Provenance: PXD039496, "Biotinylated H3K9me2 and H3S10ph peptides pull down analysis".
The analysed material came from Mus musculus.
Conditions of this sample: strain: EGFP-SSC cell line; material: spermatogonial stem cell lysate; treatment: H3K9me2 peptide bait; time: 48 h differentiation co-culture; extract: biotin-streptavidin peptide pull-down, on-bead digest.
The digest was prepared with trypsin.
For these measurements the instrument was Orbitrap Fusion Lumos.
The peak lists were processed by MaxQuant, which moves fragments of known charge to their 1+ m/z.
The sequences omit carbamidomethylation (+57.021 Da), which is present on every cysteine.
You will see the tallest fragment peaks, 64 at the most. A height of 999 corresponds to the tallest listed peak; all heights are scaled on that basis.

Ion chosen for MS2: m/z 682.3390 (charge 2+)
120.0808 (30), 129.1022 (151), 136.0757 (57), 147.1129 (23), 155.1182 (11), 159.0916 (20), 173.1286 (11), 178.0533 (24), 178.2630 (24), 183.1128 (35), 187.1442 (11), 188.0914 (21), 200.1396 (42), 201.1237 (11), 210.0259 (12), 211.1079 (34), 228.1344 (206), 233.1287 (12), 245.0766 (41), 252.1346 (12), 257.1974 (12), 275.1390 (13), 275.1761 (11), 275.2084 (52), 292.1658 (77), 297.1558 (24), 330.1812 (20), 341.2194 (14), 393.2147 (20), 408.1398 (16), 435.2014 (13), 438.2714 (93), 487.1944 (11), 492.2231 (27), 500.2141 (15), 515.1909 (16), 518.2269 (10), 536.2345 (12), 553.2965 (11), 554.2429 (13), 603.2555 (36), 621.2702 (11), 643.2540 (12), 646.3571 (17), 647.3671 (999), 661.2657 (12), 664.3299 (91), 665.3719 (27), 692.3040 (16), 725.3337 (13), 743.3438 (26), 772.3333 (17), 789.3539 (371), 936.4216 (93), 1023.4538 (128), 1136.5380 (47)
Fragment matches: 147.1129 y(1) +K | 275.1761 y(2) +Q | 435.2014 y(3) +C | 492.2231 y(4) +G | 621.2702 y(5) +T[Formyl] | 692.3040 y(6) +A | 789.3539 y(7) +P | 936.4216 y(8) +F | 1023.4538 y(9) +S | 1136.5380 y(10) +I | 228.1344 b(2) +LN | 341.2194 b(3) +I | 129.1022 y(1)-H2O | 603.2555 y(5)-H2O | 772.3333 y(7)-NH3 | 211.1079 b(2)-NH3 | 200.1396 a(2) | 515.1909 int PAT[Formyl]GC | 643.2540 int PAT[Formyl]GCQ | 120.0808 imm. F
Candidate sequences:
1. LNISFPAT[Formyl]GCQK 90%
Monoisotopic mass: 1362.6602 Da
Error: +2.4 ppm
Stretches of unproven order: L1-N2